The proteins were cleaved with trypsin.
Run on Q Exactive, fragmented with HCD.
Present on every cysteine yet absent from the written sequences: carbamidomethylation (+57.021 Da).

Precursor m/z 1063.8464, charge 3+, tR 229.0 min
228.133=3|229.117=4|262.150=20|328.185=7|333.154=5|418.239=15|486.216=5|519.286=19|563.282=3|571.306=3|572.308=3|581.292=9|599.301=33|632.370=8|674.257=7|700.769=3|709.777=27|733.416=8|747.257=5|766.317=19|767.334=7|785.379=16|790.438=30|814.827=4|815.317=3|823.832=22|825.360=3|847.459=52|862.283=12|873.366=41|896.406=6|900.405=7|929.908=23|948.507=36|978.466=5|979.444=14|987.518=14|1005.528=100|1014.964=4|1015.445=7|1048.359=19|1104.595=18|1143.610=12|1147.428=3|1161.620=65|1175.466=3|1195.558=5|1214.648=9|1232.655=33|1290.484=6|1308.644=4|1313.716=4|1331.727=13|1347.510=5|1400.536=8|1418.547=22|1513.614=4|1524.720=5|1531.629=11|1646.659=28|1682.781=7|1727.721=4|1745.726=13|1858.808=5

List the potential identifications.
TTGPEIWN(deam)DCDGAIDVLVAGVGTGGTITGVSR
Est. probability: 0.99

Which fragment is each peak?
| m/z | ion |
|---|---|
| 262.150 | y2 |
| 418.239 | y4 |
| 519.286 | y5 |
| 632.370 | y6 |
| 733.416 | y7 |
| 790.438 | y8 |
| 847.459 | y9 |
| 948.507 | y10 |
| 1005.528 | y11 |
| 1104.595 | y12 |
| 1161.620 | y13 |
| 1232.655 | y14 |
| 1331.727 | y15 |
| 486.216 | b5 |
| 599.301 | b6 |
| 785.379 | b7 |
| 900.405 | b8 |
| 1175.466 | b10 |
| 1290.484 | b11 |
| 1347.510 | b12 |
| 1418.547 | b13 |
| 1531.629 | b14 |
| 1646.659 | b15 |
| 1745.726 | b16 |
| 1858.808 | b17 |
| 987.518 | y11-H2O |
| 1143.610 | y13-H2O |
| 572.308 | y13-H2O++ |
| 1214.648 | y14-H2O |
| 1313.716 | y15-H2O |
| 581.292 | b6-H2O |
| 1400.536 | b13-H2O |
| 1513.614 | b14-H2O |
| 1727.721 | b16-H2O |
| 571.306 | a6 |
| 228.133 | internal VAG |
| 229.117 | internal ID |
| 328.185 | internal IDV |

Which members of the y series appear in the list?
y2, y4, y5, y6, y7, y8, y9, y10, y11, y12, y13, y14 and y15.

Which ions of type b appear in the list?
b5, b6, b7, b8, b10, b11, b12, b13, b14, b15, b16 and b17.

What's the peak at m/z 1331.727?
That peak, m/z 1331.727, is y15: the last 15 residues (VAGVGTGGTITGVSR), charge 1+.

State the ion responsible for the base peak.
m/z 1005.528 is due to y11, that is, the last 11 residues (GTGGTITGVSR), charge 1+.